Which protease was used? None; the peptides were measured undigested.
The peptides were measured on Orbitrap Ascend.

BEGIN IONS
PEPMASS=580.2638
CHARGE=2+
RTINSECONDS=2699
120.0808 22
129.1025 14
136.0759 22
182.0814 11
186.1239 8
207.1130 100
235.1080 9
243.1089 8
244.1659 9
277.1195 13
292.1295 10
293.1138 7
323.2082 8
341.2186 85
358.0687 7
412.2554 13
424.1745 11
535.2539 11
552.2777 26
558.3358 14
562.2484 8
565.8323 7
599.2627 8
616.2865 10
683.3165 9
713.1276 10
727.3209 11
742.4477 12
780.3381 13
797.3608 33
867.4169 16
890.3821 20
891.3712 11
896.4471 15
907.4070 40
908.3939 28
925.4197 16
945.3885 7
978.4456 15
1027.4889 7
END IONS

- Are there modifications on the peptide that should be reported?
  No, nothing to report.

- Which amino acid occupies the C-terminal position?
  Y, that is, tyrosine.

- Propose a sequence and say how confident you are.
  SFQNMKNQY
How sure: high

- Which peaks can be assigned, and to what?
  182.08 y(1) | 552.28 y(4) | 683.32 y(5) | 797.36 y(6) | 925.42 y(7) | 235.11 b(2) | 978.45 b(8) | 292.13 y(2)-H2O | 293.11 y(2)-NH3 | 535.25 y(4)-NH3 | 780.34 y(6)-NH3 | 908.39 y(7)-NH3 | 207.11 a(2) | 243.11 QN internal | 120.08 Imm-F | 136.08 Imm-Y

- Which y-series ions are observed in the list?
  y1, y4, y5, y6 and y7.